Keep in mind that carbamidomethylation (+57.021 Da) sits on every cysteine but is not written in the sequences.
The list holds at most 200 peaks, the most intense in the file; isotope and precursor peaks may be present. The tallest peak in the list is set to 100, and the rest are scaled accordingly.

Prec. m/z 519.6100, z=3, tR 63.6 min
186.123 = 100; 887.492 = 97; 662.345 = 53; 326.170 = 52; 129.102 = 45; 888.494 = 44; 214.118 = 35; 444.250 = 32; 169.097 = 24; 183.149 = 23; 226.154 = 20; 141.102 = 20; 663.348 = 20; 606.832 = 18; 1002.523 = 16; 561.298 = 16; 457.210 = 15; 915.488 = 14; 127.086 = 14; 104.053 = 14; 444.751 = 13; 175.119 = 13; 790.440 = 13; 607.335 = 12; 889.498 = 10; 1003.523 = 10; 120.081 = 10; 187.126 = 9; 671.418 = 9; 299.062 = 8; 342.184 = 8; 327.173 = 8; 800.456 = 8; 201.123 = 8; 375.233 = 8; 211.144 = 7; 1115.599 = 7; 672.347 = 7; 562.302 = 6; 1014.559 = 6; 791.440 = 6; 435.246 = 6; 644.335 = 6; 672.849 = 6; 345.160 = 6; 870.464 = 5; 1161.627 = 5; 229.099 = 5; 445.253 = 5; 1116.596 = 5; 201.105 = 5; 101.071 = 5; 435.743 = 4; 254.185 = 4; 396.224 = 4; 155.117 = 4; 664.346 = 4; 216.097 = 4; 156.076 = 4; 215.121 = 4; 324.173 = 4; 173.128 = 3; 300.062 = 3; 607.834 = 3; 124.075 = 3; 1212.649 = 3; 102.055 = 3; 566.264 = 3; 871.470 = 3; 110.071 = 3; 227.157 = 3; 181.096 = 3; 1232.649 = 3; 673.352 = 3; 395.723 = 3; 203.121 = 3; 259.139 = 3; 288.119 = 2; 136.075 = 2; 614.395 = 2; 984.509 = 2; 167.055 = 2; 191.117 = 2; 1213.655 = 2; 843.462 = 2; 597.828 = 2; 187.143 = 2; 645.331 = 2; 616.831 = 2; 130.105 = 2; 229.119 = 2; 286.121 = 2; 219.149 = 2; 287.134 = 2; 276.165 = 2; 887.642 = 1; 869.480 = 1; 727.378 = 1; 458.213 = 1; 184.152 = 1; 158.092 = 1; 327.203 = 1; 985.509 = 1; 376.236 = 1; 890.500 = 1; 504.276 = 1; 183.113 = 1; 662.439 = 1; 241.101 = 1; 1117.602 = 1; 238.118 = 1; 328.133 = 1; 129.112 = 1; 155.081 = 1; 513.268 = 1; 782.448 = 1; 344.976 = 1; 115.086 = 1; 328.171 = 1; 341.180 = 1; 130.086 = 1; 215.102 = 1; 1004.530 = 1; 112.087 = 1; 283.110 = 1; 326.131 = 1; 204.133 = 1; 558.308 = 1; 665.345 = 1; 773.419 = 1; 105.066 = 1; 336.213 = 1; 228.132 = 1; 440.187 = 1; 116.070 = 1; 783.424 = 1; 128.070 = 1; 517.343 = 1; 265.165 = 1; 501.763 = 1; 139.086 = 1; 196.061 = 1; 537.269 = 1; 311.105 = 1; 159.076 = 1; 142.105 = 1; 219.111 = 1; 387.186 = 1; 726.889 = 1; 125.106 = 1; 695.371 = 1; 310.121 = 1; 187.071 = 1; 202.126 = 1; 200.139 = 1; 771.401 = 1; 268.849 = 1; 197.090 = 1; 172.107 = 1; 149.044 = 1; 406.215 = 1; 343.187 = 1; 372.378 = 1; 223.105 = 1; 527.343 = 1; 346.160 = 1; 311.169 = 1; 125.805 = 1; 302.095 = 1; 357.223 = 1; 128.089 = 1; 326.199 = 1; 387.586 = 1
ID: NVMPLDPKTGEVTR (very high)
PTMs: none; Matched intensity: 75%; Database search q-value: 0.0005; Protein: Large ribosomal subunit protein uL24 (rplX, P0CI78); Residues: 67-80; Taxon: Bacillus subtilis; Peptide ends: one end was not made by the enzyme; Residues the ladder does not order: N1-V2
Ion assignments:
* 175.119 = y(1)
* 276.165 = y(2)
* 375.233 = y(3)
* 504.276 = y(4)
* 561.298 = y(5)
* 662.345 = y(6)
* 790.440 = y(7)
* 395.723 = y(7)^2
* 887.492 = y(8)
* 444.250 = y(8)^2
* 1002.523 = y(9)
* 501.763 = y(9)^2
* 1115.599 = y(10)
* 558.308 = y(10)^2
* 1212.649 = y(11)
* 606.832 = y(11)^2
* 672.347 = y(12)^2
* 214.118 = b(2)
* 345.160 = b(3)
* 158.092 = y(1)-NH3
* 259.139 = y(2)-NH3
* 357.223 = y(3)-H2O
* 644.335 = y(6)-H2O
* 773.419 = y(7)-NH3
* 869.480 = y(8)-H2O
* 870.464 = y(8)-NH3
* 435.246 = y(8)-H2O^2
* 984.509 = y(9)-H2O
* 597.828 = y(11)-H2O^2
* 197.090 = b(2)-NH3
* 328.133 = b(3)-NH3
* 186.123 = a(2)
* 159.076 = internal TG
* 173.128 = internal VT-CO
* 183.113 = internal VT-H2O
* 183.149 = internal PL-CO
* 187.071 = internal GE
* 201.105 = internal MP-CO
* 201.123 = internal VT
* 211.144 = internal PL
* 226.154 = internal PK
* 229.099 = internal MP
* 229.119 = internal LD
* 288.119 = internal TGE
* 326.170 = internal PLD
* 327.203 = internal PKT
* 328.171 = internal VMP
* 341.180 = internal DPK
* 342.184 = internal MPL
* 387.186 = internal TGEV
* 457.210 = internal MPLD
* 513.268 = internal PKTGE
* 102.055 = imm(E)
* 104.053 = imm(M)
* 112.087 = imm(R-NH3)
* 129.112 = imm(R)
* 184.152 = internal PL-CO+i
* 187.126 = a(2)+i
* 202.126 = internal VT+i
* 215.121 = b(2)+i
* 227.157 = internal PK+i
* 327.173 = internal PLD+i
* 343.187 = internal MPL+i
* 346.160 = b(3)+i
* 376.236 = y(3)+i
* 444.751 = y(8)^2+i
* 445.253 = y(8)^2+2i
* 458.213 = internal MPLD+i
* 562.302 = y(5)+i
* 607.335 = y(11)^2+i
* 607.834 = y(11)^2+2i
* 663.348 = y(6)+i
* 664.346 = y(6)+2i
* 665.345 = y(6)+3i
* 672.849 = y(12)^2+i
* 673.352 = y(12)^2+2i
* 791.440 = y(7)+i
* 871.470 = y(8)-NH3+i
* 888.494 = y(8)+i
* 889.498 = y(8)+2i
* 890.500 = y(8)+3i
* 985.509 = y(9)-H2O+i
* 1003.523 = y(9)+i
* 1004.530 = y(9)+2i
* 1116.596 = y(10)+i
* 1117.602 = y(10)+2i
* 1213.655 = y(11)+i

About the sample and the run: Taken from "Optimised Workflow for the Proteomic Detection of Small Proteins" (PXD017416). Sample organism: Bacillus subtilis subsp. subtilis str. 168. Sample conditions: strain: 168 trp+; material: cells (intracellular proteins); extract: Lys-C digest; method: Q Exactive, HCD. Fragmentation used: HCD.